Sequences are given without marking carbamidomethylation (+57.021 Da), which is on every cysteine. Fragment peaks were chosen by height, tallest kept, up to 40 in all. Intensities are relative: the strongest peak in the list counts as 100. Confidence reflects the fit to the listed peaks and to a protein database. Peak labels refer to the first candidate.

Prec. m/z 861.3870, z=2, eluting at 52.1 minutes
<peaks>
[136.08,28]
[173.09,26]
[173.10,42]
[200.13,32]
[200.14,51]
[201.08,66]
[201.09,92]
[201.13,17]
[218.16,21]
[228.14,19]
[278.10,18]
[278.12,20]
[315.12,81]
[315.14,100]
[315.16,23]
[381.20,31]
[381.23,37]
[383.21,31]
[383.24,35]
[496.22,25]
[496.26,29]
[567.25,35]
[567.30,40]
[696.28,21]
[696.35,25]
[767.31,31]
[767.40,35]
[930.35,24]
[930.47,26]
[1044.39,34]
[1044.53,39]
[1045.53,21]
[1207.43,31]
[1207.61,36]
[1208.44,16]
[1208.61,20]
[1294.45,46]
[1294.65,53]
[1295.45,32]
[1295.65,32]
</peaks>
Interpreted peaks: 136.08: immonium Y | 173.10: a2 | 200.14: y2-H2O | 201.09: b2 | 218.16: y2 | 315.14: b3 | 381.23: y3 | 496.26: y4 | 567.30: y5 | 696.35: y6 | 767.40: y7 | 930.47: y8 | 1044.53: y9 | 1045.53: y9 iso1 | 1207.61: y10 | 1208.44: y10 iso1 | 1294.65: y11 | 1295.45: y11 iso1
Candidates, best first: {"AENLSYNYAEADYAK": 0.99}
Calculated mass: 1720.7580 Da
Explained intensity: 51%
Cleavages seen: 12 of 14
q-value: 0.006
Peptide ends: one end was not made by the enzyme

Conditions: The protease here was trypsin. Acquisition was done on Orbitrap Fusion Lumos. Fragment m/z values are accurate only to about 0.5.